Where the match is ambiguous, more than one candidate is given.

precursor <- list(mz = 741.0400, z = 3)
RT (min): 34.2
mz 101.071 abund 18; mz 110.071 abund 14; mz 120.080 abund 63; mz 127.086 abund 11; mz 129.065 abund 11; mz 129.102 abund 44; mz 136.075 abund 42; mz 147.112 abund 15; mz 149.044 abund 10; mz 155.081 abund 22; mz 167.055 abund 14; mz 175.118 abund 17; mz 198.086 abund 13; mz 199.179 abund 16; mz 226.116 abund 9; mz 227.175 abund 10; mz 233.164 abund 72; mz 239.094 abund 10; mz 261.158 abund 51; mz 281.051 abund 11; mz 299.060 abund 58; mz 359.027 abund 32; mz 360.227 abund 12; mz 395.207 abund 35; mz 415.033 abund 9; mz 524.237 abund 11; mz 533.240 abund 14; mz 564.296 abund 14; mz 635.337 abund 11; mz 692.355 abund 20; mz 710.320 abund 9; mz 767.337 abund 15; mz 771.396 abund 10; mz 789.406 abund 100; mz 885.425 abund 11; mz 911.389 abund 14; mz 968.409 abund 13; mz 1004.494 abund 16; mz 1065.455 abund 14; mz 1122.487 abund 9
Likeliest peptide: FLVAKAEEEQ(+0.98)AGSAPGAGSTATK
Certainty: low, 55%
Next best: FLVAKAEEEQAGSAPGAGSTATK picked at isotope +1 - very low, 35%
Protein: Rho GTPase-activating protein 45 (ARHGAP45, Q92619)
Taxon: Homo sapiens
Neutral mass: 2220.098 Da
Identified fragments (top candidate): 101.071 is AG-CO internal, 120.080 is imm. F, 127.086 is PG-CO internal, 129.065 is AG internal, 129.102 is y1-H2O, 147.112 is y1, 155.081 is PG internal, 226.116 is APG internal, 233.164 is a2, 261.158 is b2, 360.227 is b3, 395.207 is y9++, 564.296 is y6, 635.337 is y7, 692.355 is y8, 771.396 is y9-H2O, 789.406 is y9, 1004.494 is y12

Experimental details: Taxon: Homo sapiens. Recorded for this sample: material: peripheral blood mononuclear cells; treatment: untreated control; extract: nuclear proteins; method: Q Exactive LC-MS/MS. enzyme=trypsin. MS2 fragmentation method: HCD.